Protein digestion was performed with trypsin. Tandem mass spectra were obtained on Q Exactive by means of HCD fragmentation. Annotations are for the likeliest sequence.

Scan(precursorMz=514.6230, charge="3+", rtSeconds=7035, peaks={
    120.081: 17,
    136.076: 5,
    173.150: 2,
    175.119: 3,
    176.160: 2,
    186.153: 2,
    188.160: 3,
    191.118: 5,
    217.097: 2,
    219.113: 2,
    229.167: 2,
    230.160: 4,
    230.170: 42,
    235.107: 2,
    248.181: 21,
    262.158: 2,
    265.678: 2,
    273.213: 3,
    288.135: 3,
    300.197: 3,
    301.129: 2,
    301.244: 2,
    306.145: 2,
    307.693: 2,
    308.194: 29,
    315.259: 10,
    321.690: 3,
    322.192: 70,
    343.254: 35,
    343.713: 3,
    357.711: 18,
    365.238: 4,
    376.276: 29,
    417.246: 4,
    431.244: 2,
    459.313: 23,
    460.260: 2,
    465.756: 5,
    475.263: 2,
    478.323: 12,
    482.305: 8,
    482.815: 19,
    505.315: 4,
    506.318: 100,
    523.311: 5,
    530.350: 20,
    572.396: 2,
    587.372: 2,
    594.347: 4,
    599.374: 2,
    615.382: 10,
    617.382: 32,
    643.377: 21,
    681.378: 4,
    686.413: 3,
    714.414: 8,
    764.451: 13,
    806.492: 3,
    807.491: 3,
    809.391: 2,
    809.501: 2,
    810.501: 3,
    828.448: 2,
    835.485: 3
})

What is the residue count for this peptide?
Residues: 9.

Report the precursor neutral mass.
Take the m/z, subtract 1.00728, multiply what remains by 3, and you get 1540.847 Da.

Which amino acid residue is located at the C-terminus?
It is lysine (K).

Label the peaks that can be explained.
y1 +K[+229.1629] 376.276
y2 +M[+15.9949] 523.311
y2++ 262.158
y3 +A 594.347
y4 +S 681.378
y5 +F 828.448
b1 +[+229.1629]-L 343.254
b2 +Y 506.318
b3 +H 643.377
b3++ 322.192
b4 +A 714.414
b4++ 357.711
b5++ +F 431.244
y2-CH4SO 459.313
y2-CH4SO++ 230.160
y3-CH4SO 530.350
y4-CH4SO 617.382
y5-CH4SO 764.451
y6-CH4SO 835.485
b6-H2O++ 465.756
a1 315.259
a2 478.323
a3 615.382
int. AF-CO 191.118
int. FS-H2O 217.097
int. AF 219.113
int. FS 235.107
int. AFS-H2O 288.135
int. YH 301.129
int. AFS 306.145
imm F 120.081
imm Y 136.076
intact tag 230.170

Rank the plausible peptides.
[+229.1629]-LYHAFSAM[+15.9949]K[+229.1629], 0.99

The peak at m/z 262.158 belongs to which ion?
m/z 262.158 corresponds to y2++, i.e. the last 2 residues (MK), charge 2+.

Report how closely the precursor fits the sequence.
The mass error is -0.4 ppm, as the calculated m/z is 514.6232.

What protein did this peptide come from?
Plasma protease C1 inhibitor (SERPING1, P05155), residues 153 to 161.

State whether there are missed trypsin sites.
Missed cleavages: none.